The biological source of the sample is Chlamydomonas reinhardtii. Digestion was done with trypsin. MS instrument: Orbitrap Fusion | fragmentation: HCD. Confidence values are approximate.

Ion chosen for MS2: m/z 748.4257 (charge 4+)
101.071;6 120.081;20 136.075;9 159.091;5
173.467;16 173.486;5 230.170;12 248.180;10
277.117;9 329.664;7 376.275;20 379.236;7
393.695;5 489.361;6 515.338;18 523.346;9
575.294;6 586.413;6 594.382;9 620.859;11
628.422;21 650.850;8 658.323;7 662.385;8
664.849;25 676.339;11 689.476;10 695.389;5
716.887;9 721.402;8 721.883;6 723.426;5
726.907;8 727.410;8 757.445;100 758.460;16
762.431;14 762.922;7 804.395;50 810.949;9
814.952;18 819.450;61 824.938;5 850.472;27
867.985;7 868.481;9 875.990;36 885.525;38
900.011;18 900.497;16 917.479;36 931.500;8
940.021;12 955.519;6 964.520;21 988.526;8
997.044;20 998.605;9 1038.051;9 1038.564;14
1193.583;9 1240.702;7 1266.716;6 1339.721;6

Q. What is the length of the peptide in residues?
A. The peptide has 20 residues.

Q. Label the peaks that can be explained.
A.
y10(2+): 819.450
b6: 885.525
y11(2+): 875.990
b4: 628.422
y1: 376.275
imm F: 120.081
y13(2+): 997.044
b3: 515.338
y9(2+): 762.431
intact tag: 230.170
y12(2+): 940.021
y3: 594.382
y2: 523.346
b7: 998.605
y8(2+) 13C: 727.410
y7(2+): 662.385
y13-17(2+): 988.526
y8(2+): 726.907
y12-17(2+): 931.500
b9: 1240.702
imm Q: 101.071
y4: 723.426

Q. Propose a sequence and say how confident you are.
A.
1. [TMT6plex]-TIALEQLNQINAEK[TMT6plex]DQEAFK[TMT6plex] - 99%

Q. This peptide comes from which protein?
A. Calcium-transporting ATPase (CHLRE_02g145100v5, A0A2K3E3U6), residues 23 to 42.

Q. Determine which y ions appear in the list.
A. y1, y2, y3, y4, y7, y8, y9, y10, y11, y12 and y13.

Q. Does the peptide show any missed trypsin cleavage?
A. The chain stayed uncut after K14, which makes 1.

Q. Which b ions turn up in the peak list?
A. b3, b4, b6, b7 and b9.